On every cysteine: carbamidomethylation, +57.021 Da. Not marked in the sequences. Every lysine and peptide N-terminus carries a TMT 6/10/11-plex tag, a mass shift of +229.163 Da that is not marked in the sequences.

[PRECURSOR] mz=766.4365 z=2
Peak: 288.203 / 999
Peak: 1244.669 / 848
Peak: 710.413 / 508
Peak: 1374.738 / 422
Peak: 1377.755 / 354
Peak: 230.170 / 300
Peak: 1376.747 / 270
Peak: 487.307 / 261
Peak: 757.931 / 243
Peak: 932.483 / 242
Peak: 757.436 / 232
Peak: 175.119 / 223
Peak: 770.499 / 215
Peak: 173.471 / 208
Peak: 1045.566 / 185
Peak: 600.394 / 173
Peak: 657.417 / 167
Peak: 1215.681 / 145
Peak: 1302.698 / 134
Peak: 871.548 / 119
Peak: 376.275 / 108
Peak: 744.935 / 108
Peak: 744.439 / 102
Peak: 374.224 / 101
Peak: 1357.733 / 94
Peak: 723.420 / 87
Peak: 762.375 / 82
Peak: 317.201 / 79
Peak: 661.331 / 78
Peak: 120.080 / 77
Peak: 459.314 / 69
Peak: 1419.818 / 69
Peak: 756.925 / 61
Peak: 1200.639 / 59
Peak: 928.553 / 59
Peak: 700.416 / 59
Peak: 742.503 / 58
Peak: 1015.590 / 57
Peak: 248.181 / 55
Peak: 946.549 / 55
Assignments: 175.119 -> y1, 230.170 -> tag ion, 288.203 -> y2, 317.201 -> b1, 374.224 -> b2, 459.314 -> a3, 487.307 -> b3, 600.394 -> b4, 657.417 -> b5, 661.331 -> y6, 742.503 -> a6, 757.436 -> p-H2O++, 757.931 -> p-NH3++, 762.375 -> y7, 770.499 -> b6, 871.548 -> b7, 932.483 -> y9, 1015.590 -> b9, 1045.566 -> y10, 1215.681 -> y12, 1244.669 -> b11
Ranking:
#1 SGLLGLTGSNDLR [99%]
Mods: only the fixed ones; Monoisotopic mass: 1530.8569 Da; Intensity explained: 63%; Precursor neutral mass: 1530.858 Da; Order not shown by the fragments: G8-S9, N10-D11

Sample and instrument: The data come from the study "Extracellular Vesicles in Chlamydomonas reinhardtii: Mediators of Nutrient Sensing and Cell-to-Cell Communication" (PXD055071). Source organism: Chlamydomonas reinhardtii. Sample details: material: extracellular vesicles from culture medium. The peptides result from digestion with trypsin. These are HCD spectra acquired on Orbitrap Fusion.